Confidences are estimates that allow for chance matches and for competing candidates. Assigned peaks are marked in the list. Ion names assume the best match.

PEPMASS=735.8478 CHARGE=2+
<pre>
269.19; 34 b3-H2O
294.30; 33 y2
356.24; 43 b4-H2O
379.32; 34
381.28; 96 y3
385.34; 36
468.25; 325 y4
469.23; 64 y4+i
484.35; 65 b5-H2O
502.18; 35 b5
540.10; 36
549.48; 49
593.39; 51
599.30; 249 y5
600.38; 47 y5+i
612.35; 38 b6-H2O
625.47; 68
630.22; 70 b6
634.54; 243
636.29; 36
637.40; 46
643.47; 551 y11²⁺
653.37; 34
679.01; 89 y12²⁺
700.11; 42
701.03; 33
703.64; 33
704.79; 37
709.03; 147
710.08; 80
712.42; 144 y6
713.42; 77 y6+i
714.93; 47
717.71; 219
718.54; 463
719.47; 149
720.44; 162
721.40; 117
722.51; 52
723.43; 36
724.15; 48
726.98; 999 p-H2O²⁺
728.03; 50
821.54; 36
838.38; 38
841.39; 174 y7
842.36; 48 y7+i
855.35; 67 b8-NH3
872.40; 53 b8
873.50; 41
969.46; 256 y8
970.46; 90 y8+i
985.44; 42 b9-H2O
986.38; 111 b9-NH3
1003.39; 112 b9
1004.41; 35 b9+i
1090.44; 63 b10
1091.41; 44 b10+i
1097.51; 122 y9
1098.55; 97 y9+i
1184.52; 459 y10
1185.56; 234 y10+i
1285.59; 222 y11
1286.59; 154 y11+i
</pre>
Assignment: NATSQQELMSSFK, probability 99%
Modifications: none; Theoretical neutral mass: 1469.6820 Da; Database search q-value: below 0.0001; Observed mass: 1469.681 Da

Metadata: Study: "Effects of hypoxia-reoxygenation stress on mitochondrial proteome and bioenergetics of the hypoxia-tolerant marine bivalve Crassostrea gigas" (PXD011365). The sample is from Magallana gigas. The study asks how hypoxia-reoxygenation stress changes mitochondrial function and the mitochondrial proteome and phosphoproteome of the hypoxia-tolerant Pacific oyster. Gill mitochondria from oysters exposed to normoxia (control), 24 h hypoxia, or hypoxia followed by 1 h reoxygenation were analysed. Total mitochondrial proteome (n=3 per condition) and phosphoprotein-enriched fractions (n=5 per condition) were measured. Recorded for this sample: material: gill mitochondria; extract: phosphoprotein-enriched mitochondrial proteins. The sample was digested using trypsin. Fragment masses are of low resolution, good to about 0.5 m/z.